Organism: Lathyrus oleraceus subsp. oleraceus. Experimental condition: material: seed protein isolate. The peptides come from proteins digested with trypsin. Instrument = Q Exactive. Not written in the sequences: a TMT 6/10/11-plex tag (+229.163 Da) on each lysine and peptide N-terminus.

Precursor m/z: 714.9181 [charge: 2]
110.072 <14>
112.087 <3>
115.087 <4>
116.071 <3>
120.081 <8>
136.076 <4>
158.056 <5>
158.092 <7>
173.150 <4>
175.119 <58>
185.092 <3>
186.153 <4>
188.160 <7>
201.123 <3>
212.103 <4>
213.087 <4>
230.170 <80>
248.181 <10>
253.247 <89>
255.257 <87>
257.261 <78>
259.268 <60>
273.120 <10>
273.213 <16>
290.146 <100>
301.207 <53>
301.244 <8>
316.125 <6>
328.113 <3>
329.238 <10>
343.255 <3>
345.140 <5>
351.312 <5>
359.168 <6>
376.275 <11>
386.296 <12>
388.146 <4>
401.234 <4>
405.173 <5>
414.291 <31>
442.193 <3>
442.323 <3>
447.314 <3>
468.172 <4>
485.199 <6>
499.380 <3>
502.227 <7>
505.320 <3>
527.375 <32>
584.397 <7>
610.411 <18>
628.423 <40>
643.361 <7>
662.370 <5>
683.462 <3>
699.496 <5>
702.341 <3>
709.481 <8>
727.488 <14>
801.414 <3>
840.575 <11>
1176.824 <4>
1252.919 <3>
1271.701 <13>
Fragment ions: 112.087 imm R-NH3, 158.092 y1-NH3, 175.119 y1, 185.092 internal-SP, 201.123 internal-TV, 213.087 internal-PN[Deamidated], 230.170 intact tag, 273.120 y2-NH3, 273.213 a1, 290.146 y2, 301.207 b1, 328.113 internal-PN[Deamidated]D, 386.296 a2, 388.146 y3-NH3, 405.173 y3, 414.291 b2, 485.199 y4-NH3, 499.380 a3, 502.227 y4, 527.375 b3, 610.411 b4-H2O, 628.423 b4, 699.496 a5, 702.341 y6, 709.481 b5-H2O, 727.488 b5, 801.414 y7, 840.575 b6
Candidate: AILTVLSPN[Deamidated]DR [almost certain, 99%]
Modified residues: deamidation on N9 | Formula: C60[13C]4H110N15[15N]O20 | Calculated monoisotopic mass: 1427.8187 Da | Explained intensity: 52% | Stretches of unproven order: none